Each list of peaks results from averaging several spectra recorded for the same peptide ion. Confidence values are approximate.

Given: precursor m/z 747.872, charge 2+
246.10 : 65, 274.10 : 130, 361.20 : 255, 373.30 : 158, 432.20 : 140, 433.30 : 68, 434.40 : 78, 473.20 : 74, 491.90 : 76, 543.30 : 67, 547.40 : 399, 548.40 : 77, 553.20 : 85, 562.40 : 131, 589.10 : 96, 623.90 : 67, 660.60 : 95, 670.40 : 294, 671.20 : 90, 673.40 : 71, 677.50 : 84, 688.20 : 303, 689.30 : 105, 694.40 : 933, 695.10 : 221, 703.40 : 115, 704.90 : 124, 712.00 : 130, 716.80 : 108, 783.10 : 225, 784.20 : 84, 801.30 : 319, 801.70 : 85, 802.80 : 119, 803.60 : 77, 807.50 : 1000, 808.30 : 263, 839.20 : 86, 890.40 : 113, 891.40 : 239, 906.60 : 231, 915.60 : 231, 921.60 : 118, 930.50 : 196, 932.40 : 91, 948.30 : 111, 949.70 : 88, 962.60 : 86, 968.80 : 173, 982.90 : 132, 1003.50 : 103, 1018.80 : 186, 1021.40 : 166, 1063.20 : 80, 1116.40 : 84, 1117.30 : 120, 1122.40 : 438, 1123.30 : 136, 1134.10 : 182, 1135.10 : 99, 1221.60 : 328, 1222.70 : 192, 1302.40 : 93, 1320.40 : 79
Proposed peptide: SWVTDVIFDAWR (confident, 99%)
Calculated mass: 1493.7303 Da
Bonds covered: 10 of 11
Protein: UBP9-binding protein bun62 (bun62, Q10437)
Protein's organism: Schizosaccharomyces pombe
Residues whose order the peaks leave open: S1-W2
Ion assignments: y(2)+ = 361.20, y(3)+ = 432.20, y(4)+ = 547.40, y(5)+ = 694.40, y(6)+ = 807.50, y(7)+ = 906.60, y(8)+ = 1021.40, y(9)+ = 1122.40, y(10)+ = 1221.60, b(2)+ = 274.10, b(3)+ = 373.30, b(5)+ = 589.10, b(6)+ = 688.20, b(7)+ = 801.30, b(8)+ = 948.30, b(11)+ = 1320.40, y(8)-H2O+ = 1003.50, b(6)-H2O+ = 670.40, b(8)-H2O+ = 930.50, b(10)-H2O+ = 1116.40, a(2)+ = 246.10, y(4)+ 13C = 548.40, b(6)+ 13C = 689.30, y(9)+ 13C = 1123.30, y(10)+ 13C = 1222.70

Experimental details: Species: Schizosaccharomyces pombe. The peptide ions were fragmented by CID. Fragments were measured at unit resolution, so match them within 0.5 m/z.